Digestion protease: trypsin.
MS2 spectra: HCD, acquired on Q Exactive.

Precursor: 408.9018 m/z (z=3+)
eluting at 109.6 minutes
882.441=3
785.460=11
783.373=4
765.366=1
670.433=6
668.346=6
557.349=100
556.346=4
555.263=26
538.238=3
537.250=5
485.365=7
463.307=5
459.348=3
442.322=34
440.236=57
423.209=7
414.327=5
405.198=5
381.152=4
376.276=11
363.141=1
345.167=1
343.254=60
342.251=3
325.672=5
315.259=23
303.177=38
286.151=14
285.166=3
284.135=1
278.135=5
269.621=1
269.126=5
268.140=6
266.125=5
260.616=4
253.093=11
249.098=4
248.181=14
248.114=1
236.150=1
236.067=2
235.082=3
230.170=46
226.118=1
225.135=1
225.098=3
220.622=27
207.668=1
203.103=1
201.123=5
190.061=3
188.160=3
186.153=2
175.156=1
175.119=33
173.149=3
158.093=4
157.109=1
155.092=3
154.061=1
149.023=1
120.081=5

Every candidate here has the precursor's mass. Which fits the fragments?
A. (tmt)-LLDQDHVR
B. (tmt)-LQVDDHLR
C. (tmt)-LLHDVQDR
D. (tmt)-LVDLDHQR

D, which is (tmt)-LVDLDHQR.

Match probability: 99%
Ion assignments:
  175.119 y1
  303.177 y2
  440.236 y3
  220.622 y3++
  555.263 y4
  278.135 y4++
  668.346 y5
  783.373 y6
  882.441 y7
  343.254 b1
  442.322 b2
  557.349 b3
  670.433 b4
  785.460 b5
  157.109 y1-H2O
  158.093 y1-NH3
  285.166 y2-H2O
  286.151 y2-NH3
  423.209 y3-NH3
  537.250 y4-H2O
  538.238 y4-NH3
  269.621 y4-NH3++
  325.672 y5-H2O++
  765.366 y6-H2O
  315.259 a1
  414.327 a2
  225.098 int DH-CO
  253.093 int DH
  266.125 int HQ
  381.152 int DHQ
  230.170 tag ion